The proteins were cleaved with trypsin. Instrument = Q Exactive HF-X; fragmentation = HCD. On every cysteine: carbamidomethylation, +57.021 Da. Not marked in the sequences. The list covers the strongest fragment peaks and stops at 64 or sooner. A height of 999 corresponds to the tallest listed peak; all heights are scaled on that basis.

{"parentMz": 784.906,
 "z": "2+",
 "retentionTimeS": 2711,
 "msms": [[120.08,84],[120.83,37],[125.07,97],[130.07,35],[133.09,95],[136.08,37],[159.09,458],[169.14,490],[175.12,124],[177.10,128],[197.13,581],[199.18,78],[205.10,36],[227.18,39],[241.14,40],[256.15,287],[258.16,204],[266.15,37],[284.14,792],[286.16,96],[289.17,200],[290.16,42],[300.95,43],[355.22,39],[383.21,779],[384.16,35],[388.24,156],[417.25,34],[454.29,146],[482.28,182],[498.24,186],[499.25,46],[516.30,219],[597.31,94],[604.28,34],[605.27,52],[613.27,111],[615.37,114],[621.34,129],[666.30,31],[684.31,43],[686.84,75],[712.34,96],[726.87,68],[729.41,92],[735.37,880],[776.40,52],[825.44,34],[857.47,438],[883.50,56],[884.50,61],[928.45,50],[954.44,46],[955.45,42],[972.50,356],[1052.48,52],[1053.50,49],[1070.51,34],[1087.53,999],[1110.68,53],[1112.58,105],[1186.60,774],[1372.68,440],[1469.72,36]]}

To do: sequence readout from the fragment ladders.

The precursor has m/z 784.906 and charge 2+, which gives a neutral mass of 1567.797 Da.

For the y series, read from the C-terminus and start from water plus a proton (19.018):
y1 175.12: +156.10 = R
y2 289.17: +114.05 = N
y3 388.24: +99.07 = V
y4 516.30: +128.06 = Q
y5 615.37: +99.07 = V
y6 729.41: +114.04 = N
y 857.47: +128.06 = perhaps Q, or A + G (order unknown)
y 972.50: +115.03 = D
y 1087.53: +115.03 = D
y 1186.60: +99.07 = V
y 1372.68: +186.08 = W
y 1469.72: +97.04 = P
Final y -> MH+: 99.08 = V

The b series goes from the N-terminus, and its starting value is a proton (1.007):
b2 197.13: +196.12 = perhaps P + V (order unknown)
b3 383.21: +186.08 = W
b4 482.28: +99.07 = V
b5 597.31: +115.03 = D
b6 712.34: +115.03 = D
b 954.44: +242.10 = perhaps N + Q (order unknown)

These singly charged ions give only part of the sequence: VPWVDD<128.06>NVQVNR.

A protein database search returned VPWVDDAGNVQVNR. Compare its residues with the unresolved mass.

- AG: calculated 128.059, observed 128.06
Calculated mass 1567.774 Da; observed 1567.797 Da.

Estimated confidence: very strong
Fragment assignments:
- y1+, 175.12
- y2+, 289.17
- y3+, 388.24
- y4+, 516.30
- y5+, 615.37
- y6+, 729.41
- y8+, 857.47
- y9+, 972.50
- y10+, 1087.53
- y11+, 1186.60
- y12+, 1372.68
- y12++, 686.84
- y13+, 1469.72
- y13++, 735.37
- b2+, 197.13
- b3+, 383.21
- b4+, 482.28
- b5+, 597.31
- b6+, 712.34
- b9+, 954.44
- y10-NH3+, 1070.51
- a2+, 169.14
- a3+, 355.22
- a4+, 454.29
- precursor-NH3++, 776.40
- int. PW-CO, 256.15
- int. WV-CO, 258.16
- int. PW, 284.14
- int. WV, 286.16
- int. PWVD, 498.24
- int. PWVDD, 613.27
- int. PWVDDA, 684.31
- immonium W, 159.09